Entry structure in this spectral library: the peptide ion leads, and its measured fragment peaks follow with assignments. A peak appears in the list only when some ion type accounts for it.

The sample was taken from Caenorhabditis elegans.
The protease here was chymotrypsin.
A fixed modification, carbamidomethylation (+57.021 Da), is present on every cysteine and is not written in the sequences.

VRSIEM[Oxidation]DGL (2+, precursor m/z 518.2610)
    pic 585.336 intensité 100 b5
    pic 783.400 intensité 47 b7-CH4SO
    pic 840.422 intensité 43 b8-CH4SO
    pic 456.294 intensité 41 b4
    pic 732.372 intensité 33 b6
    pic 847.400 intensité 31 b7
    pic 428.298 intensité 28 a4
    pic 904.420 intensité 25 b8
    pic 132.102 intensité 25 y1
    pic 189.124 intensité 23 y2
    pic 557.342 intensité 23 a5
    pic 239.150 intensité 19 b2-NH3
    pic 668.374 intensité 18 b6-CH4SO
    pic 263.070 intensité 12 M[Oxidation]D internal
    pic 256.177 intensité 11 b2
    pic 173.056 intensité 9 DG internal
    pic 171.113 intensité 6 y2-H2O
How sure: very strong

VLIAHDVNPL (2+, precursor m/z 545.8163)
    pic 229.155 intensité 100 y2
    pic 862.479 intensité 40 b8
    pic 649.368 intensité 32 b6
    pic 185.165 intensité 30 a2
    pic 213.160 intensité 20 b2
    pic 748.436 intensité 19 b7
    pic 466.205 intensité 17 HDVN internal
    pic 437.215 intensité 12 IAHD internal
    pic 215.103 intensité 11 DV internal
    pic 324.131 intensité 11 AHD internal
    pic 253.094 intensité 10 HD internal
    pic 534.341 intensité 9 b5
    pic 506.346 intensité 8 a5
    pic 834.483 intensité 8 a8
    pic 187.108 intensité 7 DV-CO internal
    pic 423.199 intensité 7 AHDV internal
    pic 209.104 intensité 6 AH internal
    pic 110.071 intensité 5 Imm-H
    pic 352.162 intensité 5 HDV internal
    pic 322.188 intensité 5 IAH internal
    pic 720.440 intensité 5 a7
    pic 326.245 intensité 4 b3
    pic 214.119 intensité 4 VN internal
    pic 845.454 intensité 4 b8-NH3
How sure: very strong